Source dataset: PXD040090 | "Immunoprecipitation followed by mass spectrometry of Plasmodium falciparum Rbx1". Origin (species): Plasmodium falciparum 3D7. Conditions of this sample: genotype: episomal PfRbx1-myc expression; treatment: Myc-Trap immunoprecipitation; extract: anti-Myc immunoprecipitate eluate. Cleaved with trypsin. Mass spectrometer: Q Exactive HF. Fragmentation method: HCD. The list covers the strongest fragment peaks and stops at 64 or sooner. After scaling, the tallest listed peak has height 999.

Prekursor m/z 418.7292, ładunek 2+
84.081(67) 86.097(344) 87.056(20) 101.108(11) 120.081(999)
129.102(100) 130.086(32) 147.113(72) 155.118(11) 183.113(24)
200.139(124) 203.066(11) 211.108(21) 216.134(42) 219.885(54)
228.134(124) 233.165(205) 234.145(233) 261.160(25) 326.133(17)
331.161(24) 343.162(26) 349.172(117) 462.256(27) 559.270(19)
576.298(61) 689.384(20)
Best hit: FLNIDSK [99%]
Modifications: none
Formula: C38H61N9O12
Precursor error: -0.1 ppm
Bonds covered: 6 of 6
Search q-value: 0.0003
From protein: Elongation factor 1-alpha (PF3D7_1357000, Q8I0P6)
Protein positions: 358-364
Taxon: Plasmodium falciparum
Precursor neutral mass: 835.444 Da
Order taken from the database: none
Fragment annotation:
84.081 → imm. K-NH3
86.097 → imm. L/I
87.056 → imm. N
101.108 → imm. K
120.081 → imm. F
129.102 → y1-H2O
130.086 → y1-NH3
147.113 → y1
200.139 → int LN-CO
203.066 → int DS
216.134 → y2-H2O
228.134 → int LN
233.165 → a2
234.145 → y2
261.160 → b2
331.161 → y3-H2O
343.162 → int NID
349.172 → y3
462.256 → y4
559.270 → y5-NH3
576.298 → y5
689.384 → y6